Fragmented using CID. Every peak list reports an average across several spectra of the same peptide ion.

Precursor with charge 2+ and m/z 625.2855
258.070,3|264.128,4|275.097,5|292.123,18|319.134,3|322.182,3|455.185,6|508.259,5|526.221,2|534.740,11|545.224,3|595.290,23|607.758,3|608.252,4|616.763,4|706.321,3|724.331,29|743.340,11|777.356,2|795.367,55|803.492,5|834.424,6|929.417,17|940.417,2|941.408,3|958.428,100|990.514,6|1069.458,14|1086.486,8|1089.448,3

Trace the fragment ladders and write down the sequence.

Converting the precursor at m/z 625.2855 (2+) to neutral mass gives 1248.556 Da.

Take water plus a proton (19.018) as the start and read the y series from the C-terminus:
y2 322.182: +303.164 = a gap consistent with F + R
y3 508.259: +186.077 = W
y4 595.290: +87.031 = S
y5 724.331: +129.041 = E
y6 795.367: +71.036 = A
y7 958.428: +163.061 = Y
y8 1086.486: +128.058 = Q
MH+ exceeds the last y ion by 163.08, corresponding to Y

Take a proton (1.007) as the start and read the b series from the N-terminus:
b2 292.123: +291.116 = a gap consistent with Q + Y
b3 455.185: +163.062 = Y
b4 526.221: +71.036 = A

Reading, N- to C-terminus: YQYAESW[303.164 Da] (unresolved stretches are given as masses).

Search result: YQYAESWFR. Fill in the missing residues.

FR weighs 303.170, for the gap of 303.164.
Calculated mass 1248.556 Da; observed 1248.556 Da.

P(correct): 99%
Annotation:
  958.428 y7
  795.367 y6
  724.331 y5
  595.290 y4
  292.123 b2
  1069.458 y8-NH3
  534.740 y8-H2O^2+
  1086.486 y8
  455.185 b3
  275.097 b2-NH3
  508.259 y3
  264.128 a2
  616.763 parent-NH3^2+
  941.408 y7-NH3
  322.182 y2
  706.321 y5-H2O
  940.417 y7-H2O
  526.221 b4
  777.356 y6-H2O